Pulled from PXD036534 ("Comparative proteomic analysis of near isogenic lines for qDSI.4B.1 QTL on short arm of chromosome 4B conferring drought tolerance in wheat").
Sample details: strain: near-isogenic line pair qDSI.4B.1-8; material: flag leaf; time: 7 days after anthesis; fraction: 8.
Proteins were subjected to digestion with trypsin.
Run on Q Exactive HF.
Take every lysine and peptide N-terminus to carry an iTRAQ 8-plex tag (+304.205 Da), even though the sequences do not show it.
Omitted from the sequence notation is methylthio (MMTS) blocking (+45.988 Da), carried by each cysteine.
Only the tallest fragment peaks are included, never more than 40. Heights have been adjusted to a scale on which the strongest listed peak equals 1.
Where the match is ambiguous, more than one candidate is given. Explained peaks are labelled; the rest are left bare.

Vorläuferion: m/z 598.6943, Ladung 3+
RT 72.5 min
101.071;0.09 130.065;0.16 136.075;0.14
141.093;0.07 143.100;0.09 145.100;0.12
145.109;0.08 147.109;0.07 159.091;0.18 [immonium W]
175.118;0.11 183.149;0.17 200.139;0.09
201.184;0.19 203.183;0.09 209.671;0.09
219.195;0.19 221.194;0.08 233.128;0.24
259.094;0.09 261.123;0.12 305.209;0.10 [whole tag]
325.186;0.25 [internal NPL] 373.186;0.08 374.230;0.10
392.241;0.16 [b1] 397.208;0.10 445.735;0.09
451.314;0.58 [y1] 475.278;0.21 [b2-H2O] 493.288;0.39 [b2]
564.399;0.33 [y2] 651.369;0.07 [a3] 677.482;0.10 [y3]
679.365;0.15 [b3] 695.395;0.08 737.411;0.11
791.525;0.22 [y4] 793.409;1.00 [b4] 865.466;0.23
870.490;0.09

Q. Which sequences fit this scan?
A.
#1 STWNPLNLIK (confidence 99%)

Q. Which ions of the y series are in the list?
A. y1, y2, y3 and y4.

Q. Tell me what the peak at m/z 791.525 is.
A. You are looking at y4 at m/z 791.525, which corresponds to the last 4 residues (NLIK), charge 1+.

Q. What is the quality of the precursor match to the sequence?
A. The calculated m/z equals 598.6960; accordingly, the error equals -2.8 ppm.

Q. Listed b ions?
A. b1, b2, b3 and b4.